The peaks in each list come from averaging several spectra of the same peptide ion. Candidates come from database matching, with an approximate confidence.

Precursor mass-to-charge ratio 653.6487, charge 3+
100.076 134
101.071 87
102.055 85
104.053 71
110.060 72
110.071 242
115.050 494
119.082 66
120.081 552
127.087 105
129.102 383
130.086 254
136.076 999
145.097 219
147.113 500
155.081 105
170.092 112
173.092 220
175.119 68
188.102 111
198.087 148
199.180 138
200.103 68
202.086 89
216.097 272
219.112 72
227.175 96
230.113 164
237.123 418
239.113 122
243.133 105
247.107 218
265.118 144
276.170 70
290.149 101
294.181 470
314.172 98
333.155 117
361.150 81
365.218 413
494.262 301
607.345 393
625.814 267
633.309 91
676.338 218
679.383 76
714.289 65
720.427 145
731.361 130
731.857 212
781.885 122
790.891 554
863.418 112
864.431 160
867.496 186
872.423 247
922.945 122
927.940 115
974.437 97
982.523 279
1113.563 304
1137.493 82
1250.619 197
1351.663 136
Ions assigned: 147.11 y(1); 294.18 y(2); 365.22 y(3); 494.26 y(4); 607.35 y(5); 720.43 y(6); 867.50 y(7); 982.52 y(8); 1113.56 y(9); 1250.62 y(10); 625.81 y(10)++; 1351.66 y(11); 676.34 y(11)++; 790.89 y(13)++; 872.42 y(14)++; 922.95 y(15)++; 115.05 b(1); 216.10 b(2); 129.10 y(1)-H2O; 130.09 y(1)-NH3; 276.17 y(2)-H2O; 731.36 y(12)-H2O++; 731.86 y(12)-NH3++; 781.89 y(13)-H2O++; 863.42 y(14)-H2O++; 198.09 b(2)-H2O; 361.15 b(3)-H2O; 188.10 a(2); 199.18 internal-II-CO; 219.11 internal-AF; 227.18 internal-II; 230.11 internal-TQ; 237.12 internal-TY-CO; 239.11 internal-TH; 243.13 internal-IE; 247.11 internal-TY-H2O; 265.12 internal-TY; 314.17 internal-IEA; 101.07 imm Q; 102.06 imm E; 104.05 imm M; 110.07 imm H; 120.08 imm F; 136.08 imm Y
Proposed peptide: [+43.0058]-ATYTQTHMDFIIEAFK
P(correct): 0.99
Modifications: carbamylation on the N-terminus | Elemental formula: C89H131N21O27S | Theoretical neutral mass: 1957.9244 Da | Matched intensity: 83% | Cleavages seen: 14 of 15 | Protein match: Tryptophanase (tnaA, P0A853) | Protein positions: 425-440 | Protein's organism: Escherichia coli

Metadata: The sample was obtained from Escherichia coli. Tandem mass spectra were obtained by HCD.